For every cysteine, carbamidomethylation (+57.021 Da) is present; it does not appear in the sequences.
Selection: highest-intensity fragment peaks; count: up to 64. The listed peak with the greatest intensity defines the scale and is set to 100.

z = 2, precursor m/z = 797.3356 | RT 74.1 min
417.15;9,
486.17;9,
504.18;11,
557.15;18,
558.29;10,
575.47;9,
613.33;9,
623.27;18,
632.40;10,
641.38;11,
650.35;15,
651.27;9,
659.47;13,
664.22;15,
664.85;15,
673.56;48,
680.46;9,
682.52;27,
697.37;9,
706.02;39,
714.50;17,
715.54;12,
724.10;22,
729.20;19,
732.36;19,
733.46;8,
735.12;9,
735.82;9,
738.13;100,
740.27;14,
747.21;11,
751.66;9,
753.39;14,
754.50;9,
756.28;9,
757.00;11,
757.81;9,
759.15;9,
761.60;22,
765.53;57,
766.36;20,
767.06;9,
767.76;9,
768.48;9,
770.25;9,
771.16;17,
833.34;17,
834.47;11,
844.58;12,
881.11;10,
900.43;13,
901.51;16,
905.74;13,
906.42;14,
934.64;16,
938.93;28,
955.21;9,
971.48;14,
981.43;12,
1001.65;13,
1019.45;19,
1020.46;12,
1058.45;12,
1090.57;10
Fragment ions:
732.36,y6+
833.34,y7+ +T
1019.45,y8+ +W
1090.57,y9+ +A
682.52,y11++ +WS
417.15,b3+ +DDW
504.18,b4+ +S
738.13,b12++
486.17,b4-H2O+
557.15,b5-H2O+
981.43,b8-H2O+
673.56,b11++ or y11-H2O++
733.46,y6+ isotope
834.47,y7+ isotope
1020.46,y8+ isotope
Putative peptide: DDWSAWTHM[Oxidation]KAET
ID confidence: 99%
Runners-up: nothing close
PTMs: oxidation on M9; Molecular formula: C69H96N18O24S; Precursor error: +0.1 ppm; Share of listed intensity explained: 32%; Protein match: Enolase 1-1 (eno101, P40370); Location: 301-313; Taxon: Schizosaccharomyces pombe; Residues the ladder does not order: H8-E12

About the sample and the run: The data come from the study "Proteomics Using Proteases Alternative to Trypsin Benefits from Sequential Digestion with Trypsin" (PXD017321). Origin (species): Schizosaccharomyces pombe OY26. The sample: strain: oy26; material: whole cell lysate; extract: in-gel digest with AspN. Protein cleavage by Asp-N. Fragmentation was carried out by CID, with LTQ Orbitrap Elite as the instrument. Fragment tolerance: 0.5 m/z.